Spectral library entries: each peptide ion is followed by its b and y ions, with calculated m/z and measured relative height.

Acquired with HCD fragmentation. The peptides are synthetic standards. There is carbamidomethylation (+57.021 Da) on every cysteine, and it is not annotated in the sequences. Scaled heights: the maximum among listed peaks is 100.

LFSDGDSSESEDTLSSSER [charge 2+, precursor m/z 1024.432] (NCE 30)
175.1190, 22 y1+;
261.1598, 50 b2+;
304.1616, 5 y2+;
348.1918, 11 b3+;
391.1936, 23 y3+;
463.2187, 9 b4+;
478.2256, 38 y4+;
565.2576, 100 y5+;
635.2672, 7 b6+;
678.3417, 30 y6+;
722.2991, 5 b7+;
779.3893, 58 y7+;
894.4163, 45 y8+;
1023.4589, 31 y9+;
1110.4910, 93 y10+;
1239.5336, 45 y11+;
1326.5656, 51 y12+;
1370.5231, 5 b13+;
1413.5975, 56 y13+;
1528.6245, 11 y14+;
1585.6460, 24 y15+;
1700.6730, 10 y16+;
1787.7050, 25 y17+

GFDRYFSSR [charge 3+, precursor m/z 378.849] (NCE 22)
175.0951, 1 y3++;
175.1190, 1 y1+;
205.0972, 4 b2+;
238.6162, 1 b4++;
248.6293, 1 y4++;
262.1510, 2 y2+;
320.1241, 1 b3+;
320.1479, 1 b5++;
330.1610, 1 y5++;
349.1830, 17 y3+;
393.6821, 1 b6++;
408.2116, 9 y6++;
437.1981, 1 b7++;
465.7250, 100 y7++;
476.2252, 2 b4+;
496.2514, 4 y4+;
539.2593, 3 y8++;
639.2885, 3 b5+;
659.3148, 1 y5+;
786.3569, 1 b6+

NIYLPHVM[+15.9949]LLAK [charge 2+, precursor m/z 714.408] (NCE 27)
147.1128, 6 y1+;
218.1499, 5 y2+;
228.1343, 46 b2+;
391.1976, 68 b3+;
414.2440, 3 y7++;
462.7704, 23 y8++;
504.2816, 11 b4+;
519.3124, 6 y9++;
591.3535, 2 y5+;
600.8441, 27 y10++;
657.3861, 6 y11++;
690.4219, 5 y6+;
827.4808, 2 y7+;
924.5335, 100 y8+;
1037.6176, 21 y9+;
1097.5812, 2 b9+;
1200.6809, 30 y10+;
1210.6653, 3 b10+;
1281.7024, 3 b11+

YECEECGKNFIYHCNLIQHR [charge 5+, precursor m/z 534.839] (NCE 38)
156.5926, 3 y2++;
175.1190, 70 y1+;
293.1132, 25 b2+;
312.1779, 41 y2+;
333.7059, 1 y5++;
359.8505, 1 y8+++;
390.7274, 1 y6++;
440.2365, 100 y3+;
453.1439, 5 b3+;
470.7427, 7 y7++;
539.2722, 41 y8++;
553.3205, 36 y4+;
582.1865, 2 b4+;
620.8038, 13 y9++;
653.9858, 2 y15+++;
666.4045, 11 y5+;
677.3459, 5 y10++;
750.8801, 6 y11++;
780.4475, 19 y6+;
807.9016, 5 y12++;
900.4598, 3 y14++;
940.4781, 36 y7+;
1077.5371, 9 y8+;
1240.6003, 8 y9+;
1353.6844, 2 y10+